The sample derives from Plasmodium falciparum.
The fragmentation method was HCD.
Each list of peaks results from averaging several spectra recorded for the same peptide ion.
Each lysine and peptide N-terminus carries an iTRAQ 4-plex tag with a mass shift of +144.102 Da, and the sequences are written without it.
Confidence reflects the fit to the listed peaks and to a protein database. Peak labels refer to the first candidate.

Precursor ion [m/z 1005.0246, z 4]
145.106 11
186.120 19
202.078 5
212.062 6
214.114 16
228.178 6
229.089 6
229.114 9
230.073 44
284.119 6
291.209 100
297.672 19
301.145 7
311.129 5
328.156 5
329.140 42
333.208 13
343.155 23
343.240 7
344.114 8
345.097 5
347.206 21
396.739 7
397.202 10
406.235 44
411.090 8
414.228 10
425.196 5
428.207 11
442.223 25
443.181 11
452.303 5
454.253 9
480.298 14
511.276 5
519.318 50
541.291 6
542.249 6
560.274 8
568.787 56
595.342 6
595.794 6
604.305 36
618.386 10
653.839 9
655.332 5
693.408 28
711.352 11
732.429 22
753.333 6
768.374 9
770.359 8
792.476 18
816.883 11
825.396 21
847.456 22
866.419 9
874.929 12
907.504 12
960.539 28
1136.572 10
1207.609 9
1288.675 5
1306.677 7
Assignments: tag ion (145.11), internal NV-CO (186.12), internal DN-CO (202.08), internal NV (214.11), internal NN (229.09), internal ID (229.11), internal DN (230.07), y1 (291.21), b4^2 (297.67), internal NNV (328.16), internal VDN (329.14), internal IDN (343.16), b2 (343.24), internal DNN (344.11), b5^2 (347.21), b6^2 (396.74), y2 (406.24), internal NVVD (428.21), internal DNVI (442.22), internal VDNN (443.18), a3 (452.30), b7^2 (454.25), b3 (480.30), b8^2 (511.28), y3 (519.32), y4 (618.39), b5 (693.41), y5 (732.43), b6 (792.48), y6 (847.46), b7 (907.50), y7 (960.54), y10 (1288.68)
Call: VVHNVVDNNAVDNNVVDNVIDNVIDNVIDNVIDK - 90%
PTMs: only the fixed ones | Elemental formula: C166[13C]6H282N48[15N]2O60 | Theoretical neutral mass: 4016.0694 Da | Bond coverage: 15 of 33 | Order not fixed by the main ion series: V1-V2, N9-I24, D25-V27